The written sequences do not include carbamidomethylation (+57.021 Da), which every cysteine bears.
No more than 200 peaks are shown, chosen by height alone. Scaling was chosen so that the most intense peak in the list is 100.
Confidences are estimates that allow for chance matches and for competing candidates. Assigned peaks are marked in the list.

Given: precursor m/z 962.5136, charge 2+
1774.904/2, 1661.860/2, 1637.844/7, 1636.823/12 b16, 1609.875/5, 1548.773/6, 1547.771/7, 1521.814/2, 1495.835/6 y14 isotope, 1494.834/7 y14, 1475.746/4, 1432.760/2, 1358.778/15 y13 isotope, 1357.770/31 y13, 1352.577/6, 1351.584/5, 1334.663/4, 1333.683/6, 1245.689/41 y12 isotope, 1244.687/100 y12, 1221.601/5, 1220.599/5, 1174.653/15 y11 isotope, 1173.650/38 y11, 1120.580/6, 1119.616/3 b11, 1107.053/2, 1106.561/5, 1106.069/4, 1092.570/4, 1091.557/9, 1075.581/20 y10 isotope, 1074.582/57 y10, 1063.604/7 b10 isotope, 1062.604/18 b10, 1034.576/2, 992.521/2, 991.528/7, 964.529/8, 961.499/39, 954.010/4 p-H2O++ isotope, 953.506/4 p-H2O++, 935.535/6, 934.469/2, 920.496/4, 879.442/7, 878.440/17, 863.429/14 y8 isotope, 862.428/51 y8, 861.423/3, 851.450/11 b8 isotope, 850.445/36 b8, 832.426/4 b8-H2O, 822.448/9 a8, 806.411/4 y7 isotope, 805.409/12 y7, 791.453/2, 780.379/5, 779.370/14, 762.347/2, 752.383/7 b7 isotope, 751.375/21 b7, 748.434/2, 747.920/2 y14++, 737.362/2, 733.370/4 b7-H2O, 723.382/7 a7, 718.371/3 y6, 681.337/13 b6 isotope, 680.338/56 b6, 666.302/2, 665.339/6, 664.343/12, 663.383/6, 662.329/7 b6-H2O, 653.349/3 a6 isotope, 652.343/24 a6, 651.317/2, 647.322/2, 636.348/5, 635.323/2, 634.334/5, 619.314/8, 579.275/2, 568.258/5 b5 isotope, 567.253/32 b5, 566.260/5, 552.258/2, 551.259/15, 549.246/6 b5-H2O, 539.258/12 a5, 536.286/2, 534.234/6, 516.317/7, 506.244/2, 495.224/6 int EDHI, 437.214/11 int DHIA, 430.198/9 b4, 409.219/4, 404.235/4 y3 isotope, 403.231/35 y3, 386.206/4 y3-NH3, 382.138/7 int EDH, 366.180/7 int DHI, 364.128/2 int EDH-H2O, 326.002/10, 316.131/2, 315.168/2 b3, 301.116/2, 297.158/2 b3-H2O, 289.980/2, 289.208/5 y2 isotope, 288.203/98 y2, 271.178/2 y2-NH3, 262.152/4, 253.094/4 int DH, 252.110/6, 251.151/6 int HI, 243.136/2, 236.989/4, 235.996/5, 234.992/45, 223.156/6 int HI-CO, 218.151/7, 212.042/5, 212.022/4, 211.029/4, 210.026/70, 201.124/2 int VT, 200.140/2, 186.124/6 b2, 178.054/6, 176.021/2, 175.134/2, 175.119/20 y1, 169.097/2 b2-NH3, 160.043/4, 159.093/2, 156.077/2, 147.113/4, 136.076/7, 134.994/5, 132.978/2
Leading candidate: GKEDHIAVLVGSVTDDIR
Estimated confidence: near certain
Elemental formula: C82H138N24O29 | Calculated mass: 1923.0062 Da | Precursor mass error: +3.4 ppm | Source protein: 60S ribosomal protein L18, putative (BN1205_007800, B6KV50) | Residues: 73-90 | Precursor neutral mass: 1923.013 Da | Stretches of unproven order: G1-K2, L9-V10, V13-D15

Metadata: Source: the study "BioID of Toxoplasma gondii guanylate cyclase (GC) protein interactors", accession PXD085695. Sampled organism(s): Toxoplasma gondii RH. Tachyzoites grown in HFF with 160 µM biotin for 18 h, lysed in RIPA; streptavidin magnetic bead capture, stringent washes, on-bead trypsin digestion; nanoLC-MS/MS on CSH C18 (2 h gradient), Q Exactive HF. Experimental condition: strain: RH; material: tachyzoites (purified from human foreskin fibroblasts); treatment: biotin 160 µM; time: 18 h; medium: D10 medium on human foreskin fibroblasts; extract: streptavidin pull-down of biotinylated proteins, on-bead trypsin digest. Cleavage enzyme: trypsin.